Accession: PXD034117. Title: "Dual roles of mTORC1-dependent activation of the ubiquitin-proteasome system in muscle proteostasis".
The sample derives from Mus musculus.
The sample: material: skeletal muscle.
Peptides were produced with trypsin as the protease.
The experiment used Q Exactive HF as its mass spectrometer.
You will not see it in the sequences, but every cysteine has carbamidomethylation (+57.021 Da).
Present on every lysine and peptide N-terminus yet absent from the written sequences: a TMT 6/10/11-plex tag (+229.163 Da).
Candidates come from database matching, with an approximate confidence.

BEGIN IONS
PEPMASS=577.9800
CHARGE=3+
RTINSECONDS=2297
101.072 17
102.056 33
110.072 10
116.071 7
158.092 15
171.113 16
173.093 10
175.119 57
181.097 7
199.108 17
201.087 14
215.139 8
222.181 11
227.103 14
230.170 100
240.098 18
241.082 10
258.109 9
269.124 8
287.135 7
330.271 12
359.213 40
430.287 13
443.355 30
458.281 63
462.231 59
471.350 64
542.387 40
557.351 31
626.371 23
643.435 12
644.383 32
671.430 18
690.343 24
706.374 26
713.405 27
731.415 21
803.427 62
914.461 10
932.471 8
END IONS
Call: EVVSSPTPESTTLR (90%)
Modified residues: only the fixed ones; Molecular formula: C71[13C]4H127N18[15N]O27; Precursor mass error: -4.1 ppm; Matched intensity: 60%; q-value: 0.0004; Precursor neutral mass: 1730.918 Da
Fragment ions: 102.056 [immonium E]; 158.092 [y(1)-NH3]; 171.113 [int PT-CO]; 175.119 [y(1)]; 181.097 [int PT-H2O]; 199.108 [int PT]; 215.139 [int TL]; 227.103 [int PE]; 230.170 [cleaved tag]; 359.213 [b(1)]; 430.287 [a(2)]; 458.281 [b(2)]; 557.351 [b(3)]; 626.371 [b(4)-H2O]; 644.383 [b(4)]; 706.374 [y(6)]; 713.405 [b(5)-H2O]; 731.415 [b(5)]; 803.427 [y(7)]